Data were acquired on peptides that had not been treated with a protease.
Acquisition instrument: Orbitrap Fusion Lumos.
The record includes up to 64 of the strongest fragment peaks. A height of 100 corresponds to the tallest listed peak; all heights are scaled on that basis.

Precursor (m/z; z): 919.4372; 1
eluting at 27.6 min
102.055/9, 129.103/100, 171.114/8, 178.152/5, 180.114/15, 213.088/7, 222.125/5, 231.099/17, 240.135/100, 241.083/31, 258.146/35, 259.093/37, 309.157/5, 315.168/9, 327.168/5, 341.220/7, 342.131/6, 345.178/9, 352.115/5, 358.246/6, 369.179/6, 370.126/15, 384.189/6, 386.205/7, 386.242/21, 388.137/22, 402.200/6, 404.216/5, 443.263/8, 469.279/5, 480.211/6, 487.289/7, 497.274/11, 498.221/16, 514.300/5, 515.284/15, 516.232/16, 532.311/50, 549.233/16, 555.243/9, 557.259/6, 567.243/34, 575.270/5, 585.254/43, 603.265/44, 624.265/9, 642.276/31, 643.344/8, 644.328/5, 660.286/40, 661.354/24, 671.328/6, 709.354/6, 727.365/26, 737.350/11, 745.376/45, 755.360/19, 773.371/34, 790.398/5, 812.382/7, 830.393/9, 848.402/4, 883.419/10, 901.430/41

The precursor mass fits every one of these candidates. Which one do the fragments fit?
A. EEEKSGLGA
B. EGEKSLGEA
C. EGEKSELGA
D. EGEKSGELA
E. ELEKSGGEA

Chosen: A (EEEKSGLGA).

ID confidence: good, 85%
Close rivals: EEEKSGLQ (speculative, 15%)
Ions assigned, taking the likeliest candidate: 404.216 y5; 532.311 y6; 661.354 y7; 790.398 y8; 259.093 b2; 388.137 b3; 516.232 b4; 603.265 b5; 660.286 b6; 773.371 b7; 830.393 b8; 386.205 y5-H2O; 514.300 y6-H2O; 515.284 y6-NH3; 643.344 y7-H2O; 644.328 y7-NH3; 498.221 b4-H2O; 585.254 b5-H2O; 642.276 b6-H2O; 755.360 b7-H2O; 812.382 b8-H2O; 102.055 a1; 231.099 a2; 575.270 a5; 745.376 a7; 901.430 parent-H2O; 171.114 int GL; 240.135 int EK-H2O; 258.146 int EK; 315.168 int SGLG; 327.168 int EKS-H2O; 345.178 int EKS; 386.242 int KSGL; 402.200 int EKSG